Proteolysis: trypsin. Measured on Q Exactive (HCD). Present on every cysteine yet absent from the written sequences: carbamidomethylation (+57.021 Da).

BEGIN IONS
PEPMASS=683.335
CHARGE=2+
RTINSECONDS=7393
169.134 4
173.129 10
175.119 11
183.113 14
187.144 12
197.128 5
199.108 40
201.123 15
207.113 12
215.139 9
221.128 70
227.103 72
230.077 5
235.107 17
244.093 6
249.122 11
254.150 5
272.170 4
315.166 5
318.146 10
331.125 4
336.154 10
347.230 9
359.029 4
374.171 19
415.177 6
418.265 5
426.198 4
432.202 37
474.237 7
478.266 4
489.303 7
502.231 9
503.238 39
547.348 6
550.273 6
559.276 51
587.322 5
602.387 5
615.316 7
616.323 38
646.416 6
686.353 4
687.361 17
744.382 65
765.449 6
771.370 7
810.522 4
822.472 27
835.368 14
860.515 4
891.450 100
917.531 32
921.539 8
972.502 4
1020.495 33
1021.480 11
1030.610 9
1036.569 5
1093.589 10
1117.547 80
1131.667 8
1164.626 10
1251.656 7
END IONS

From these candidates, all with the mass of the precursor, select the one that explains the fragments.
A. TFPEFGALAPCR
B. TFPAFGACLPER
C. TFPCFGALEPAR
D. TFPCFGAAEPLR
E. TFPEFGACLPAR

Answer: A
Counting the matched b and y ions gives 11 for A, 5 for B, 5 for C, 5 for D and 9 for E.

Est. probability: 99%
Peaks accounted for:
y8 891.450
y10 1117.547
internal PE 227.103
a2 221.128
y7 744.382
y10^2+ 559.276
internal PE-CO 199.108
y4 503.238
y5 616.323
y3 432.202
y9 1020.495
internal FPE 374.171
y6 687.361
b2 249.122
y1 175.119
internal PEFGA 502.231
internal PEFGAL 615.316
y3-NH3 415.177
y10-H2O^2+ 550.273